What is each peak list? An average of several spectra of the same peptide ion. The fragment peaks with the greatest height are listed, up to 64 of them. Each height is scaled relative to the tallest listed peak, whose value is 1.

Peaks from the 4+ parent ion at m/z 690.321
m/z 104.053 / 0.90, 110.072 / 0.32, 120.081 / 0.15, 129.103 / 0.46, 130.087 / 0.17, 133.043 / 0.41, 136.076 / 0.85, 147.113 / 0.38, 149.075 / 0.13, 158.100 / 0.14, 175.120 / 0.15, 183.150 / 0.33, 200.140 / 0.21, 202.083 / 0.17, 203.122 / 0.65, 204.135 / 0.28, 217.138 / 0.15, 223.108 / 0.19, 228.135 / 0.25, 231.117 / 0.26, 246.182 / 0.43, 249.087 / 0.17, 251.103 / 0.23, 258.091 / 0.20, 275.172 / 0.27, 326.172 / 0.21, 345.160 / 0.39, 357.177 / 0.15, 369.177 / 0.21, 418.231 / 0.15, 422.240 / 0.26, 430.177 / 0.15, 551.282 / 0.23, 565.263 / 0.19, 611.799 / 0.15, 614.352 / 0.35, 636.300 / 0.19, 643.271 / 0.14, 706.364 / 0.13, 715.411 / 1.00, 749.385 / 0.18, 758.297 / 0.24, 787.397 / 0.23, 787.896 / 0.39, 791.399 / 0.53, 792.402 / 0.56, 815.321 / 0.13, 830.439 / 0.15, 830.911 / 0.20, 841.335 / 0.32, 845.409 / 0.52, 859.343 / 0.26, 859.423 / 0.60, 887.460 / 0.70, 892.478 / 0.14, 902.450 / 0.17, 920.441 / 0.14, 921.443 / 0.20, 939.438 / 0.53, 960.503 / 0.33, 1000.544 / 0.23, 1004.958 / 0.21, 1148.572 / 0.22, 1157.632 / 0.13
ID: YSSN(+0.98)IALMC(+57.02)GSGC(+57.02)AGAHKELVEFAGK
Match confidence: 99%
Chemical formula: C117H184N32O39S3
Explained intensity: 40%
Cleavages seen: 13 of 25
Taxon: Escherichia coli
Peaks accounted for:
- y1+, 147.11
- y2+, 204.14
- y3+, 275.17
- y4+, 422.24
- y5+, 551.28
- y8+, 892.48
- y10+, 1157.63
- y15++, 787.40
- y16++, 830.91
- y17++, 859.42
- y18++, 939.44
- y19++, 1004.96
- b2+, 251.10
- y1-H2O+, 129.10
- y1-NH3+, 130.09
- a2+, 223.11
- internal GSG, 202.08
- imm(M), 104.05
- imm(H), 110.07
- imm(F), 120.08
- imm(C(cam)), 133.04
- imm(Y), 136.08
- y15++ iso1, 787.90
Likely also present: MAM(+15.99)HGVDTPIDYLNSHGTSTPVGDVK, charge 4, m/z 690.33; its peaks: y2+ 246.18, y4+ 418.23, y6+ 614.35, b6+ 643.27, y7+ 715.41, b7+ 758.30, b8+ 859.34, y10+ 960.50

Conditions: The sample analysed here came from Escherichia coli. Fragmentation method: HCD.